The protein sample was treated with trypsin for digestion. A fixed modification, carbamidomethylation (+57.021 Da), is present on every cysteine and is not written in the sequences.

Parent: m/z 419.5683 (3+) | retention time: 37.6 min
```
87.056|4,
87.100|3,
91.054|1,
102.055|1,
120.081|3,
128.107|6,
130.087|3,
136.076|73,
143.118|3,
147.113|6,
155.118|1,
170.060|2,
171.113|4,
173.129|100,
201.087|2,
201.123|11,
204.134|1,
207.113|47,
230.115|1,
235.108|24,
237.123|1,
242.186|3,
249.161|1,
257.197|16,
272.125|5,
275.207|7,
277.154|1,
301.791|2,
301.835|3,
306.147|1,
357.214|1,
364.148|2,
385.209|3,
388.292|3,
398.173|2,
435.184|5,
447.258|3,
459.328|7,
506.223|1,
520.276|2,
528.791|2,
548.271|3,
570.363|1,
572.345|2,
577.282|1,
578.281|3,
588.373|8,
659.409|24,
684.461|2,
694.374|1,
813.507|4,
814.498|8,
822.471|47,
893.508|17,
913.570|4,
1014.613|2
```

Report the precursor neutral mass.
The neutral mass is 1255.683 Da, from (m/z − 1.00728) × 3.

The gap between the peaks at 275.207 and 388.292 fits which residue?
Delta = 113.085; match: leucine or isoleucine (L/I) (residue mass 113.084).

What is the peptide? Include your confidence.
SIYAYAEALKK, firm

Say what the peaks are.
102.055 [imm. E], 130.087 [y1-NH3], 136.076 [imm. Y], 147.113 [y1], 173.129 [a2], 201.087 [internal AE], 201.123 [b2], 207.113 [internal YA-CO], 235.108 [internal YA], 242.186 [internal LK], 249.161 [internal IY-CO], 257.197 [y2-H2O], 272.125 [internal AEA], 275.207 [y2], 277.154 [internal IY], 306.147 [internal AYA], 364.148 [internal YAE], 385.209 [internal AEAL], 388.292 [y3], 398.173 [internal YAY], 435.184 [internal AYAE], 447.258 [y8(2+)], 459.328 [y4], 520.276 [y9-NH3(2+)], 528.791 [y9(2+)], 570.363 [y5-H2O], 588.373 [y5], 659.409 [y6], 822.471 [y7], 893.508 [y8]